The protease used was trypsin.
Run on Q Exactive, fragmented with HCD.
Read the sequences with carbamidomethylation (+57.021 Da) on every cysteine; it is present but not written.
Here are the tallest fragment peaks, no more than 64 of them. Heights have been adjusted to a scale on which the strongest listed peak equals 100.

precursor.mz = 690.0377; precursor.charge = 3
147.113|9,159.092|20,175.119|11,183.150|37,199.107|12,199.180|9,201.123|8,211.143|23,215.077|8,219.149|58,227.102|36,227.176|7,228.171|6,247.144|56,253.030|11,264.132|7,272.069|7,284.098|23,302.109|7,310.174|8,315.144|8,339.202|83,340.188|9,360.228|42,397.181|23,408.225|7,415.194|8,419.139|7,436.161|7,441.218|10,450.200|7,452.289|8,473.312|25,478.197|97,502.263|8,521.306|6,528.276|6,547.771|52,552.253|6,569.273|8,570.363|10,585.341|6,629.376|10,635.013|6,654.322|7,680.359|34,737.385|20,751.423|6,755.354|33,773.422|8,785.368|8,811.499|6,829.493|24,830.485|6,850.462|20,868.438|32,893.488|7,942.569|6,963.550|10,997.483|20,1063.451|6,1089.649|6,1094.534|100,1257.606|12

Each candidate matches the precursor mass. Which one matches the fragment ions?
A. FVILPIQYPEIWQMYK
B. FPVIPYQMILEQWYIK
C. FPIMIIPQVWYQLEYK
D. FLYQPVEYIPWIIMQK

A
Matched fragment ions of the b and y series: 15 for A, 2 for B, 3 for C and 1 for D.

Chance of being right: 0.99
Fragment assignments:
147.113	y1
310.174	y2
441.218	y3
569.273	y4
755.354	y5
868.438	y6
997.483	y7
1094.534	y8
547.771	y8(2+)
1257.606	y9
247.144	b2
360.228	b3
473.312	b4
570.363	b5
811.499	b7
552.253	y4-NH3
219.149	a2
183.150	int(LP-CO)
199.107	int(PE-CO)
199.180	int(IL-CO)
211.143	int(LP)
227.102	int(PE)
227.176	int(IL)
315.144	int(WQ)
339.202	int(PIQ)
340.188	int(PEI)
452.289	int(LPIQ)
502.263	int(PIQY)
654.322	int(PEIWQ)
785.368	int(PEIWQM)
159.092	Imm-W